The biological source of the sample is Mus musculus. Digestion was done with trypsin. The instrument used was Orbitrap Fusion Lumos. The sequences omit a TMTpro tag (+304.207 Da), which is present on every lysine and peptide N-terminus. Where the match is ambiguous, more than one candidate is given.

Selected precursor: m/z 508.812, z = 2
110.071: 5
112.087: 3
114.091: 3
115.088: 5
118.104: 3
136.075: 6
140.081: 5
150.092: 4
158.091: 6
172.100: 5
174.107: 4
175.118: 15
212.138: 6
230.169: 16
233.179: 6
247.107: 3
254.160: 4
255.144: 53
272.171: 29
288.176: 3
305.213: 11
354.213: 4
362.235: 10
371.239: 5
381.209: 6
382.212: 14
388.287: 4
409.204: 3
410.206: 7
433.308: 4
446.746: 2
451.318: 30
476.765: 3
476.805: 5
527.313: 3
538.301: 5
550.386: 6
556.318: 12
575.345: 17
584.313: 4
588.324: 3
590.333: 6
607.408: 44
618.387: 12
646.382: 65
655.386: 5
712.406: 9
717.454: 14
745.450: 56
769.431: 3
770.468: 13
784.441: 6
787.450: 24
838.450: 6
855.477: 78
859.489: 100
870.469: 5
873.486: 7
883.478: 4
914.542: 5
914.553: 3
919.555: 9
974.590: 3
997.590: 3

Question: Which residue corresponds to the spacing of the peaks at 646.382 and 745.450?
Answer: The gap is 99.068, which matches valine (V), residue mass 99.068.

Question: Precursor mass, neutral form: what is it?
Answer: The neutral mass is 1015.609 Da, from (m/z − 1.00728) × 2.

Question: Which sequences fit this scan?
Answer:
1. GVGGAVPR	almost certain

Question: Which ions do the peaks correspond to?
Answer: b5+ at 646.382; b6+ at 745.450; y2-NH3+ at 255.144; y2+ at 272.171; b4+ at 575.345; y1+ at 175.118; a6+ at 717.454; y6+ at 556.318; a5+ at 618.387; cleaved tag at 305.213; b1+ at 362.235; y1-NH3+ at 158.091; y3+ at 371.239; y7+ at 655.386; a2+ at 433.308; y3-NH3+ at 354.213; y2-H2O+ at 254.160; immonium R-NH3 at 112.087

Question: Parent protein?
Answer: Solute carrier family 25 member 34 (Slc25a34, A2ADF7), residues 183 to 190.

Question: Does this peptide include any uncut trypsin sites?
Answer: None.

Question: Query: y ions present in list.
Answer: y1, y2, y3, y6 and y7.